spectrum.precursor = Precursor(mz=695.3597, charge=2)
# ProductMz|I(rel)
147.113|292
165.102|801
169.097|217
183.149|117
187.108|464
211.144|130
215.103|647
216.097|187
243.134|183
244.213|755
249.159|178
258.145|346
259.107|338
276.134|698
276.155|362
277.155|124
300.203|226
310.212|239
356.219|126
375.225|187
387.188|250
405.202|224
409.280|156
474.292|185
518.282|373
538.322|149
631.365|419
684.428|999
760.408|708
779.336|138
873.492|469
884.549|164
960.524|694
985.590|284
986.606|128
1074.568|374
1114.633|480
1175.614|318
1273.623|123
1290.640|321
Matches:
* VDTNSLELLEEK 0.99
Modifications: none
Monoisotopic mass: 1388.7035 Da
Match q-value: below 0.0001
From protein: Wntless-like transmembrane domain-containing protein (EHI_179320, C4M9X2)
Residues: 138-149
Organism: Entamoeba histolytica
Precursor neutral mass: 1388.705 Da
Residues the ladder does not order: none
Assignments:
mz,ion
760.408,y6
960.524,y8
215.103,b2
873.492,y7
187.108,a2
631.365,y5
1074.568,y9
518.282,y4
276.155,y2
258.145,y2-18
1290.640,y11
1175.614,y10
147.113,y1
387.188,y3-18
405.202,y3
216.097,internal TN
243.134,internal LE
356.219,internal LEL
1273.623,y11-17
Another precursor seems to contribute: FQETSIPIVVEK (2+), giving b2 276.134, y3 375.225, y4 474.292, y6 684.428, y8 884.549, y9 985.590, y10 1114.633

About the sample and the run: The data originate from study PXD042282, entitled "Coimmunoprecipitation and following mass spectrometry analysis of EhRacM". The sample was obtained from Entamoeba histolytica HM-1:IMSS. Experimental condition: strain: HM-1:IMSS; material: trophozoites; genotype: empty vector (pEhEx-HA mock); treatment: DSP crosslinking; medium: BIS medium; extract: anti-HA co-immunoprecipitation eluate. The digest was prepared with trypsin. Instrument = Orbitrap Fusion Lumos.